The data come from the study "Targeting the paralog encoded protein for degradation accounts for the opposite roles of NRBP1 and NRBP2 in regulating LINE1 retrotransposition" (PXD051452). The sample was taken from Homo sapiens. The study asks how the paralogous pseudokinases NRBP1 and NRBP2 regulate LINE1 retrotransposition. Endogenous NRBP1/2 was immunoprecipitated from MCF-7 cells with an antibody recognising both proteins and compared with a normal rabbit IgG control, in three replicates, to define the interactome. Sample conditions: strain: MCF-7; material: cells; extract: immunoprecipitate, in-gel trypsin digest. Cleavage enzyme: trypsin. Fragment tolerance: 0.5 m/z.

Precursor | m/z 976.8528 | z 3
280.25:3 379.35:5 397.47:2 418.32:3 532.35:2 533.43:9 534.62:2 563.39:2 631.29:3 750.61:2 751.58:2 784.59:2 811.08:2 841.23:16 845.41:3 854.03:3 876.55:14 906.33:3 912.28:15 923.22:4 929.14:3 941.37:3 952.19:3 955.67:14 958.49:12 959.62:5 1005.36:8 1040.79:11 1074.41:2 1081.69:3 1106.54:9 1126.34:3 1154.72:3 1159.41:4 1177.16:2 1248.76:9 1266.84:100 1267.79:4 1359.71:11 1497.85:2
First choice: (+26.02)-LASVPAGGAVAVSAAPGSAAPAAGSAPAAAEEKK
Estimated confidence: 40%
Precursor neutral mass: 2927.537 Da
Fragment ions: b_3-H2O = 280.25, b_4-H2O = 379.35, b_4 = 397.47, y_4 = 533.43, y_4 13C = 534.62, b_9 = 750.61, y_19²⁺ = 841.23, y_20²⁺ = 876.55, y_21²⁺ = 912.28, y_22²⁺ or b_24-H2O²⁺ = 955.67, y_23²⁺ = 1005.36, y_24²⁺ = 1040.79, b_13 = 1106.54, b_15 = 1248.76, y_30²⁺ = 1266.84, y_32²⁺ = 1359.71